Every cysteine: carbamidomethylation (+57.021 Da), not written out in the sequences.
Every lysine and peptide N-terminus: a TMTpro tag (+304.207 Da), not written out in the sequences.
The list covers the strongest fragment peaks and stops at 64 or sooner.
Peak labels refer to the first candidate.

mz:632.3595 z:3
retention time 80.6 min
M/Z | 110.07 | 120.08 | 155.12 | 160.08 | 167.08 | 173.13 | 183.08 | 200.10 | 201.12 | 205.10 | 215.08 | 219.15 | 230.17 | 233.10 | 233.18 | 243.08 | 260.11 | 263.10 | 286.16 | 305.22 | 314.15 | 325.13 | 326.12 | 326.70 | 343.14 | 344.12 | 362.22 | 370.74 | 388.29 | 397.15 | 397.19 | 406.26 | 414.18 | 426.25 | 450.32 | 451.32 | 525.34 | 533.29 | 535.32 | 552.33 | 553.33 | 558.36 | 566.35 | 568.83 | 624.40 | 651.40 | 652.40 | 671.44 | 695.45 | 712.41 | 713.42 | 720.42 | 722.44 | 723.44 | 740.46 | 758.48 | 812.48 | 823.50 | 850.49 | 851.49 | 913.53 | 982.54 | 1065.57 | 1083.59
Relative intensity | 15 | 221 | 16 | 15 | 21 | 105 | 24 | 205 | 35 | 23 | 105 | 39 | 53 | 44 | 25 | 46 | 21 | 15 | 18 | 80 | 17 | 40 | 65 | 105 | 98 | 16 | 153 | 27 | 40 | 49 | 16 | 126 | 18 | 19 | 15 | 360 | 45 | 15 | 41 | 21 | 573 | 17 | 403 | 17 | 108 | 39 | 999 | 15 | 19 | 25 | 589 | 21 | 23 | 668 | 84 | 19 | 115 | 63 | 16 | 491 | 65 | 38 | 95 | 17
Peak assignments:
- immonium F, 120.08
- int. TV-CO, 173.13
- int. AQ, 200.10
- int. TV, 201.12
- int. MT-CO, 205.10
- int. MT-H2O, 215.08
- int. MT, 233.10
- int. QM, 260.11
- int. FD, 263.10
- cleaved tag, 305.22
- b1, 406.26
- y1, 451.32
- a2, 525.34
- b2-H2O, 535.32
- b2, 553.33
- y2, 566.35
- a3, 624.40
- b3, 652.40
- y3, 713.42
- b4, 723.44
- y4, 812.48
- a5, 823.50
- b5, 851.49
- y5, 913.53
- b6, 982.54
- b7-H2O, 1065.57
- b7, 1083.59
Suggested sequence: TFVAQMTVFDK - very high, 99%
Mods: only the fixed ones; Calculated mass: 1894.0520 Da; Precursor mass error: +2.5 ppm; Explained intensity: 81%; Bonds covered: 10 of 10; Protein: Polycomb protein SUZ12 (SUZ12, Q15022); Residues: 294-304; Taxon: Homo sapiens; Neutral mass: 1894.057 Da; Order not fixed by the main ion series: none

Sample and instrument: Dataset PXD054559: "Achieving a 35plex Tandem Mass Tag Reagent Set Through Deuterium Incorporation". Sample organism: Homo sapiens. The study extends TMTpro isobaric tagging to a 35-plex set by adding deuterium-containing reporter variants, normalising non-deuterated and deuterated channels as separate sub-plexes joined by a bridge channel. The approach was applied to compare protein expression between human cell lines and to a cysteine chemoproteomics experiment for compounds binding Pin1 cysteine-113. Sample conditions: material: cells. Digestion protease: trypsin. Fragmentation type: HCD.